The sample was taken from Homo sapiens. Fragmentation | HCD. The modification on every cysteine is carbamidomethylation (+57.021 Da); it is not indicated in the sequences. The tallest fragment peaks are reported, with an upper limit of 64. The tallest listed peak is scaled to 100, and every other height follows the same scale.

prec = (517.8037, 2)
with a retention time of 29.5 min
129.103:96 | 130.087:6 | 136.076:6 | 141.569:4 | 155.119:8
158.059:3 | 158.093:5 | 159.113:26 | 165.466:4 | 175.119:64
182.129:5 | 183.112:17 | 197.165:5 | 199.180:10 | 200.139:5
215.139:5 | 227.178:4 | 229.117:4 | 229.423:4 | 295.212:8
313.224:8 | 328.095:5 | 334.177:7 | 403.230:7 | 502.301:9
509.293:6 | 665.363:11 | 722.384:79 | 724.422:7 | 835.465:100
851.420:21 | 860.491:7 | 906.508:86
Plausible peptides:
#1 KALGYVLDR (99%)
Elemental formula: C47H79N13O13 | Matched intensity: 68% | Bond coverage: 7 of 8 | Protein match: Inositol polyphosphate-5-phosphatase A (INPP5A, Q14642) | Protein positions: 208-216 | Neutral mass: 1033.593 Da
Interpreted peaks: Y immonium = 136.076, y1-NH3 = 158.093, y1 = 175.119, b2-H2O = 182.129, b2-NH3 = 183.112, b2 = 200.139, internal-LD = 229.117, b3-H2O = 295.212, b3 = 313.224, internal-LGY = 334.177, y3 = 403.230, y4 = 502.301, precursor-NH3++ = 509.293, y5 = 665.363, y6 = 722.384, y7 = 835.465, b8 = 860.491, y8 = 906.508